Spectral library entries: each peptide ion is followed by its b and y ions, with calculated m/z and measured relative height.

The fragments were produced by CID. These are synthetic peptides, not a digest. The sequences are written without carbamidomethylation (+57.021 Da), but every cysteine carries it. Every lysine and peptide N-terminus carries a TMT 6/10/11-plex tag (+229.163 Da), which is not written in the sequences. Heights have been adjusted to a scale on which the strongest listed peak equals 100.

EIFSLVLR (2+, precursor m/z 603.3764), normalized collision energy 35
918.550/100 b6+
819.481/67 b5+
847.540/60 y7+
1031.634/44 b7+
734.456/41 y6+
359.213/40 b1+
706.397/28 b4+
472.297/24 b2+
587.388/12 y5+
619.365/12 b3+
175.119/11 y1+
288.203/5 y2+
500.355/5 y4+
387.271/4 y3+

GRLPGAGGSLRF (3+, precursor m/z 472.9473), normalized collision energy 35
491.785/100 b9++
548.327/100 b10++
636.346/71 y6+
222.150/43 b2++
431.233/43 y9++
707.383/29 y7+
764.405/29 y8+
861.458/29 y9+
448.269/14 b8++
579.325/14 y5+

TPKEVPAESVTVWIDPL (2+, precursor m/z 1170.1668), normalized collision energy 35
1056.093/100 b15++
848.998/29 b12++
942.529/29 y8+
799.464/14 b11++
998.580/11 b14++
1013.640/8 b5+
748.940/7 b10++
1696.989/5 b12+
655.890/4 b8++
1104.620/4 b16++
1496.872/4 b10+
699.406/3 b9++
914.571/3 b4+
1310.772/3 b8+
1110.692/2 b6+
1597.920/2 b11+
643.345/1 y5+
785.529/1 b3+

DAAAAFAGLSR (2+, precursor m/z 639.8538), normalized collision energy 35
934.510/100 y10+
345.197/75 b1+
904.473/73 b8+
629.346/68 b5+
776.414/59 b6+
558.308/57 b4+
863.473/54 y9+
792.436/52 y8+
487.271/50 b3+
847.451/43 b7+
721.399/37 y7+
416.234/35 b2+
1017.557/23 b9+
1104.589/22 b10+
650.362/21 y6+
432.257/18 y4+
503.294/17 y5+
262.151/4 y2+
375.235/3 y3+
361.203/2 y7++
396.722/2 y8++

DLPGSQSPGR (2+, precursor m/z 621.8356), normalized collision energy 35
785.390/100 y8+
345.197/89 b1+
898.474/57 y9+
458.281/48 b2+
914.478/30 b7+
612.355/17 b4+
827.446/16 b6+
329.193/9 y3+
688.337/8 y7+
699.387/8 b5+
1068.552/7 b9+
416.225/6 y4+
344.672/4 y7++
631.316/4 y6+
544.284/3 y5+
555.334/3 b3+
393.199/1 y8++

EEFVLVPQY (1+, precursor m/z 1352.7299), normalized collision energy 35
847.476/100 b5+
946.545/75 b6+
734.392/47 b4+
635.324/22 b3+
488.255/7 b2+
1171.656/5 b8+
1043.597/1 b7+

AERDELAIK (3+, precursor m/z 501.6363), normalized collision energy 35
673.481/100 y4+
351.193/27 b4++
376.276/21 y1+
415.714/17 b5++
489.360/17 y2+
560.397/17 y3+
401.765/9 y5++
472.256/9 b6++
537.329/9 y7++
564.317/8 b8++
430.250/6 b2+
507.775/5 b7++
802.524/5 y5+
293.679/4 b3++
245.184/1 y2++
301.207/1 b1+
701.378/1 b4+
917.551/1 y6+

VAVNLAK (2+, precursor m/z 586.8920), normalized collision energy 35
844.545/100 y6+
674.440/75 y4+
499.344/62 b3+
329.239/57 b1+
400.276/57 b2+
447.313/57 y2+
376.276/56 y1+
773.508/44 y5+
726.471/36 b5+
613.387/35 b4+
797.508/30 b6+
560.397/29 y3+

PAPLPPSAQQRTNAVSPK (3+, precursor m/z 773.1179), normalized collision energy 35
855.478/100 y14++
960.572/93 b8+
608.397/30 b4+
398.260/24 b2+
473.328/24 y2+
560.361/13 y3+
923.013/13 b16++
879.497/11 b15++
376.276/10 y1+
996.065/10 y17++
758.426/9 y12++
730.466/8 y5+
659.429/7 y4+
806.952/6 y13++
945.557/6 y7+
686.899/5 b11++
737.422/5 b12++
829.962/5 b14++
912.020/5 y15++
844.509/4 y6+
495.313/3 b3+
714.910/3 y11++
794.444/3 b13++
1088.630/3 b9+
1709.950/3 y14+
679.391/2 y10++
889.534/2 b7+
971.539/2 b17++
551.333/1 y8++
615.362/1 y9++
705.450/1 b5+
1216.689/1 b10+
1612.897/1 y13+

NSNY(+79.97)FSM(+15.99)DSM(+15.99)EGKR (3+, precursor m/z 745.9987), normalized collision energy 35
724.839/100 y10++
718.441/18 y4+
476.758/14 y6++
295.203/2 y3++
589.398/2 y3+
1284.481/2 b8+
534.271/1 y7++
946.891/1 y13++